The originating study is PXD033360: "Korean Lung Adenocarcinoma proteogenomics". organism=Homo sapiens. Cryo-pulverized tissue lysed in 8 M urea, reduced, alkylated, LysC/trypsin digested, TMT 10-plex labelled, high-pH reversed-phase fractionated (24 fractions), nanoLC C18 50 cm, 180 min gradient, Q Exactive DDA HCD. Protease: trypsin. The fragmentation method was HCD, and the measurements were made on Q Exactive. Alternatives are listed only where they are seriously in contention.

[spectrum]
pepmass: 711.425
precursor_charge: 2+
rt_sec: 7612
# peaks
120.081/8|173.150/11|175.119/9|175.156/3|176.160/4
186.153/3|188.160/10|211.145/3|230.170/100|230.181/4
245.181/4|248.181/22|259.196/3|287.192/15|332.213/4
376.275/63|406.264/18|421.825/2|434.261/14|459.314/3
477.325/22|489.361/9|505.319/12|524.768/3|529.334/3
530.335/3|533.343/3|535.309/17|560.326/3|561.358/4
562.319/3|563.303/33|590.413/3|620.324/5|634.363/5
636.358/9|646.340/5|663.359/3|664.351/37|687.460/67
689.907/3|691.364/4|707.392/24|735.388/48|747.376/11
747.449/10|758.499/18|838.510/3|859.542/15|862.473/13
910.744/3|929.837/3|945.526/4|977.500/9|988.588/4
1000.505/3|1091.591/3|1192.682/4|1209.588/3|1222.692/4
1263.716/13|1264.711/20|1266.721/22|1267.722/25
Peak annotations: 120.08 (immonium F); 211.15 (internal-PL); 230.17 (intact tag); 259.20 (a1); 287.19 (b1); 376.28 (y1); 406.26 (a2); 434.26 (b2); 459.31 (y2-H2O); 477.33 (y2); 535.31 (a3); 563.30 (b3); 590.41 (y3); 636.36 (a4); 646.34 (b4-H2O); 664.35 (b4); 687.46 (y4); 707.39 (a5); 735.39 (b5); 758.50 (y5); 859.54 (y6); 945.53 (b7); 988.59 (y7)
Ranking:
  (tmt)-GFETAPLTK(tmt), 0.99
Modifications: a TMT 6/10/11-plex tag on the N-terminus and a TMT 6/10/11-plex tag on K9; Chemical formula: C60[13C]8H110N12[15N]2O18; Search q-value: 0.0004; Species: Homo sapiens; Stretches of unproven order: none